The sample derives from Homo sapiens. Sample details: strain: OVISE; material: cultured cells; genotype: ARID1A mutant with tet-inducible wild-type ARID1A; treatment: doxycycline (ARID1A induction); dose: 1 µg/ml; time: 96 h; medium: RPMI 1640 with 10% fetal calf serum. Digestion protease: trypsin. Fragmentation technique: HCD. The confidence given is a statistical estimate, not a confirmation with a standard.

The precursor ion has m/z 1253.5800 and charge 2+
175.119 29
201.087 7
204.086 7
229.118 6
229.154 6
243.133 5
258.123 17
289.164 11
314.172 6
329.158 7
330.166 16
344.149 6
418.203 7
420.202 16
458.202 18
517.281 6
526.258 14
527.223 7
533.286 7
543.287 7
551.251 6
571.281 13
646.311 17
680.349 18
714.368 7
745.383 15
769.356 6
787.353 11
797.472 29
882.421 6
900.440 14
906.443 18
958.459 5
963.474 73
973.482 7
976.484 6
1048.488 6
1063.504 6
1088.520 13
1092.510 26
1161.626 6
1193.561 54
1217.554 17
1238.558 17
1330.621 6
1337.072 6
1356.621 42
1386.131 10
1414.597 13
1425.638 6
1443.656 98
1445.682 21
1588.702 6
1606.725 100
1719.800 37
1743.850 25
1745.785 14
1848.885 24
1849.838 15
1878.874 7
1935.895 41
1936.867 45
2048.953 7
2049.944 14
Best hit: WAAELSELYSYTEGPEFLMNR, probability 0.99
Modifications: none
Calculated mass: 2505.1522 Da
Precursor mass error: -2.7 ppm
Bonds covered: 17 of 20
Source protein: Striatin-interacting protein 1 (STRIP1, Q5VSL9)
Species: Homo sapiens
Measured neutral mass: 2505.145 Da
Order taken from the database: W1-A2, S6-E7, P15-E16
Assigned peaks: 175.119 (y(1)) | 201.087 (internal-AE) | 243.133 (internal-EL) | 258.123 (b(2)) | 289.164 (y(2)) | 314.172 (internal-AEL) | 329.158 (b(3)) | 330.166 (internal-ELS) | 420.202 (y(3)) | 458.202 (b(4)) | 533.286 (y(4)) | 543.287 (a(5)) | 571.281 (b(5)) | 680.349 (y(5)) | 769.356 (b(7)-H2O) | 787.353 (b(7)) | 882.421 (b(8)-H2O) | 900.440 (b(8)) | 906.443 (y(7)) | 963.474 (y(8)) | 1063.504 (b(9)) | 1092.510 (y(9)) | 1193.561 (y(10)) | 1356.621 (y(11)) | 1425.638 (y(12)-H2O) | 1443.656 (y(12)) | 1588.702 (y(13)-H2O) | 1606.725 (y(13)) | 1719.800 (y(14)) | 1935.895 (y(16)) | 2048.953 (y(17)) | 2049.944 (y(17) 13C)